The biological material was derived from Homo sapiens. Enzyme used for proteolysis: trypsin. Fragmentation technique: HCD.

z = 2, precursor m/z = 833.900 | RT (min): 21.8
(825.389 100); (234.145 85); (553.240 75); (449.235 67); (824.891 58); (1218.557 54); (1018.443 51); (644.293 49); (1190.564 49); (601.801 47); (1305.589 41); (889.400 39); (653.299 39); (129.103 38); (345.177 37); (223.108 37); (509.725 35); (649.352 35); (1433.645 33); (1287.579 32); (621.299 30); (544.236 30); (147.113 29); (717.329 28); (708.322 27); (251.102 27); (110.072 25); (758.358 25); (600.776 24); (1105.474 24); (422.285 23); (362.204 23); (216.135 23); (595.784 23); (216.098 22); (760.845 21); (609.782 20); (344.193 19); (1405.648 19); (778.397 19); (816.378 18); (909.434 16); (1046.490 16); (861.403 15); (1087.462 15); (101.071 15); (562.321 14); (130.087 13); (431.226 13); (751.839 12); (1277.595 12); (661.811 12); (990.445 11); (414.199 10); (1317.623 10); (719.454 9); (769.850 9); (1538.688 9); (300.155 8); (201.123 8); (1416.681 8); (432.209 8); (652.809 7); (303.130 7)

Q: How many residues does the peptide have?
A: 14 residues long.

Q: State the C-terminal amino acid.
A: Lysine, written K.

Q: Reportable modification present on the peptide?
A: No.

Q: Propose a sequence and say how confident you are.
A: SYVDRHMESLSQSK
Est. probability: 0.99

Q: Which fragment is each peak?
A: y1 at 147.113 | y2 at 234.145 | y3 at 362.204 | y4 at 449.235 | y5 at 562.321 | y6 at 649.352 | y7 at 778.397 | y8 at 909.434 | y9 at 1046.490 | y10^2 at 601.801 | y11 at 1317.623 | y12 at 1416.681 | b2 at 251.102 | b5 at 621.299 | b6 at 758.358 | b7 at 889.400 | b8 at 1018.443 | b8^2 at 509.725 | b9 at 1105.474 | b9^2 at 553.240 | b10 at 1218.557 | b10^2 at 609.782 | b11 at 1305.589 | b11^2 at 653.299 | b12 at 1433.645 | b12^2 at 717.329 | b13^2 at 760.845 | y1-18 at 129.103 | y1-17 at 130.087 | y2-18 at 216.135 | y3-18 at 344.193 | y3-17 at 345.177 | y4-18 at 431.226 | y4-17 at 432.209 | b9-18 at 1087.462 | b9-18^2 at 544.236 | b10-18^2 at 600.776 | b11-18 at 1287.579 | b11-18^2 at 644.293 | b12-18^2 at 708.322 | b13-18^2 at 751.839 | a2 at 223.108 | a7 at 861.403 | a8 at 990.445 | a10 at 1190.564 | a11 at 1277.595 | a12 at 1405.648 | precursor-18^2 at 824.891 | precursor-17^2 at 825.389 | internal-SL at 201.123 | internal-SQ at 216.098 | internal-SQS at 303.130 | imm(Q) at 101.071 | imm(H) at 110.072

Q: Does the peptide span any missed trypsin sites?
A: 1 skipped, after R5.

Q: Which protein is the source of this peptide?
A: Enhancer of mRNA-decapping protein 3 (EDC3, Q96F86), residues 140 to 153.

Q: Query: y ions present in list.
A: y1, y2, y3, y4, y5, y6, y7, y8, y9, y10, y11 and y12.